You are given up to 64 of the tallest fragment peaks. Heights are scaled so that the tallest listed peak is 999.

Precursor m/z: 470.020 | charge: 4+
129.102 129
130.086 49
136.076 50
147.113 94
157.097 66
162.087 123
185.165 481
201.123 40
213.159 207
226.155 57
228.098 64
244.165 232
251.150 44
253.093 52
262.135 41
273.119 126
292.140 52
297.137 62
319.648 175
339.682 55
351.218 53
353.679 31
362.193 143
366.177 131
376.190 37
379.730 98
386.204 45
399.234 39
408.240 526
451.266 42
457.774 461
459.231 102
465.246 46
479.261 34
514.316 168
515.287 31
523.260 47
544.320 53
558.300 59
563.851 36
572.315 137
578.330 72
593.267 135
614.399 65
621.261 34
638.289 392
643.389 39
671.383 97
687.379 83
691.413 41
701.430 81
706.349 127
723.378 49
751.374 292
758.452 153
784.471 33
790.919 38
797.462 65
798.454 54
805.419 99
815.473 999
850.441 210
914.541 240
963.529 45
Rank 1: [Carbamidomethyl]-SQIHDIVLVGGSTRIPK - 70%
Neutral mass: 1876.051 Da
Identified fragments: 815.473: y(8); 408.240: y(8)++; 185.165: int. IV-CO; 457.774: y(9)++; 638.289: b(5); 751.374: b(6); 914.541: y(9); 244.165: y(2); 850.441: b(7); 213.159: int. IV; 319.648: b(5)++; 514.316: y(10)++; 758.452: y(7); 366.177: int. IHD; 129.102: y(1)-H2O; 273.119: b(2); 379.730: y(7)++; 147.113: y(1); 701.430: y(6); 157.097: int. VG; 797.462: y(8)-H2O; 614.399: y(5); 226.155: y(2)-H2O; 798.454: y(8)-NH3; 351.218: y(6)++; 253.093: int. HD; 723.378: a(6); 130.086: y(1)-NH3; 523.260: b(4); 465.246: int. HDIV; 963.529: b(8); 386.204: b(3); 251.150: int. IH; 262.135: b(4)++; 399.234: y(8)-H2O++; 376.190: b(6)++; 563.851: y(11)++; 479.261: int. IHDI; 621.261: b(5)-NH3

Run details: Sample species: Trichoplusia ni. The proteins had been digested by trypsin. Instrument = Orbitrap Exploris 480; fragmentation = HCD.